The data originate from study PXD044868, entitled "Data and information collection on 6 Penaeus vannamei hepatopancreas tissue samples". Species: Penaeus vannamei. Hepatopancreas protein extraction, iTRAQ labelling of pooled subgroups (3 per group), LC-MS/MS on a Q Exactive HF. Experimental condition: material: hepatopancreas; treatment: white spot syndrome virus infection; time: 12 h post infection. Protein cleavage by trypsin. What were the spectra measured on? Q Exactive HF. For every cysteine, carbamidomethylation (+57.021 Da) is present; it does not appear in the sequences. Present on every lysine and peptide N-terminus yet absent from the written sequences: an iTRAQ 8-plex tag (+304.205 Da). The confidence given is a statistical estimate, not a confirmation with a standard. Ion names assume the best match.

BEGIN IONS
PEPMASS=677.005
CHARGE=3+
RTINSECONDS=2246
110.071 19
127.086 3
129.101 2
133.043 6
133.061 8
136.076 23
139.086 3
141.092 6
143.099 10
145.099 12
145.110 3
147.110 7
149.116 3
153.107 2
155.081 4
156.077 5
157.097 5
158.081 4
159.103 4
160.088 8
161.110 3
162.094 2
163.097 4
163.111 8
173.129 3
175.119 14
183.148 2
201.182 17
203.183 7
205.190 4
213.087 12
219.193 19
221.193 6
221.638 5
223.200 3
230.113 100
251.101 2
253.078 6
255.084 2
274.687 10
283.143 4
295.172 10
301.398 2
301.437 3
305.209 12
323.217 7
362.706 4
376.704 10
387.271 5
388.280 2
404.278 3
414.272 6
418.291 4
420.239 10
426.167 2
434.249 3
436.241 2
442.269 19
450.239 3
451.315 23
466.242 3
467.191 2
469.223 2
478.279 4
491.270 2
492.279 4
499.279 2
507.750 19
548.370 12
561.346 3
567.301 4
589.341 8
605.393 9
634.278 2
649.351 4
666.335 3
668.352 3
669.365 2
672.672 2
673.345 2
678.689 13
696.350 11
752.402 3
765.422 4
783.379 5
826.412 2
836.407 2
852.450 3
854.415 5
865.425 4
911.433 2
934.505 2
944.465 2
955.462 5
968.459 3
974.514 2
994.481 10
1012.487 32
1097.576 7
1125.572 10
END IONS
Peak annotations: 451.315 -> y1, 548.370 -> y2, 274.687 -> y2^2, 605.393 -> y3, 765.422 -> y4, 852.450 -> y5, 442.269 -> b1, 221.638 -> b1^2, 589.341 -> b2, 295.172 -> b2^2, 752.402 -> b3, 376.704 -> b3^2, 450.239 -> b4^2, 507.750 -> b5^2, 414.272 -> a1, 561.346 -> a2, 426.167 -> internal YFD, 110.071 -> immonium H, 133.043 -> immonium C(cam), 136.076 -> immonium Y, 305.209 -> cleaved tag
Putative IDs:
* HFYFDYSCGPK [0.99]
Modifications: only the fixed ones
Precursor neutral mass: 2027.993 Da
Order not shown by the fragments: none